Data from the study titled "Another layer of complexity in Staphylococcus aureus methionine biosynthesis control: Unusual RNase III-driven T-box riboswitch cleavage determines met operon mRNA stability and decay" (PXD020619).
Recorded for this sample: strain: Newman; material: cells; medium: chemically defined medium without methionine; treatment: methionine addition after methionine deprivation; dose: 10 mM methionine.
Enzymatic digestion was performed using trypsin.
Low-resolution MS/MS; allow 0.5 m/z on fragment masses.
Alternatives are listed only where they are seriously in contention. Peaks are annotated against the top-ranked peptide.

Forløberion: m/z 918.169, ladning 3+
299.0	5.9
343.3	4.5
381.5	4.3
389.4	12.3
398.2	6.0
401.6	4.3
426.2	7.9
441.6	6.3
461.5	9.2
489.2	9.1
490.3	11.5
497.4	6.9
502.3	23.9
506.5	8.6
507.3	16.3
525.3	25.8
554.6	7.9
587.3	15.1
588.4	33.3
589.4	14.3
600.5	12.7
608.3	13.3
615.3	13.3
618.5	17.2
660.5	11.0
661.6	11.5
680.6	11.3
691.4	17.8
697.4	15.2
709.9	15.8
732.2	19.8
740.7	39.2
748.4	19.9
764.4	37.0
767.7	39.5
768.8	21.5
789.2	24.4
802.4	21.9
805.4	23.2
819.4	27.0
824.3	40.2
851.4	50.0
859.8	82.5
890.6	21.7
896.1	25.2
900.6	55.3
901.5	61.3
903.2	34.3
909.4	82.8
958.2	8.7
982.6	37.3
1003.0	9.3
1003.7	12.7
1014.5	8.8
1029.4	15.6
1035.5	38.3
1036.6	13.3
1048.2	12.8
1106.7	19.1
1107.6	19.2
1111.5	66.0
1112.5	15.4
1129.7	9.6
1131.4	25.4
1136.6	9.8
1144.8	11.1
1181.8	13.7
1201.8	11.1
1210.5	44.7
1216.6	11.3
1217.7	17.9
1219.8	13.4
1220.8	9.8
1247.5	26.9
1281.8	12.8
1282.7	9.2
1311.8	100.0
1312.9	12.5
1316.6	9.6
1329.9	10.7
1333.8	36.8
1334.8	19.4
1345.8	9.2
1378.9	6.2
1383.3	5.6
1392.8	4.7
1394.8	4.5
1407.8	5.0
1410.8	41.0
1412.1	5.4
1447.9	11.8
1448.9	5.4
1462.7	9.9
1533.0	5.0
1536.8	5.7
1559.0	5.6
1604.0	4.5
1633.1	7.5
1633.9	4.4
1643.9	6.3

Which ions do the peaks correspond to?
y6 = 748.4, y9 +SSL = 1035.5, y10 +A = 1106.7, y11 +L = 1219.8, y13 +ID = 1447.9, y14^2+ +E = 789.2, b6 = 697.4, b12^2+ = 709.9, b13^2+ +D = 767.7, b14^2+ +L = 824.3, b15^2+ +A = 859.8, b16^2+ +S = 903.2, b18^2+ +SL = 1003.0, b20^2+ +QQ = 1131.4, b21^2+ +T = 1181.8, b22^2+ +M = 1247.5, y9 iso1 = 1036.6, y11 iso1 = 1220.8, y13 iso1 = 1448.9

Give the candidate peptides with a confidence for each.
LVDKLQVHDKEIDLASSLQQTMLK (firm)

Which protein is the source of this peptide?
Sigma factor sigB regulation protein (rsbU, A0A0H3KE27), residues 87 to 110.

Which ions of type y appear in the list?
y6, y9, y10, y11, y13 and y14.

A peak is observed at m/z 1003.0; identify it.
What appears at m/z 1003.0 is b18^2+, namely the first 18 residues (LVDKLQVHDKEIDLASSL), charge 2+.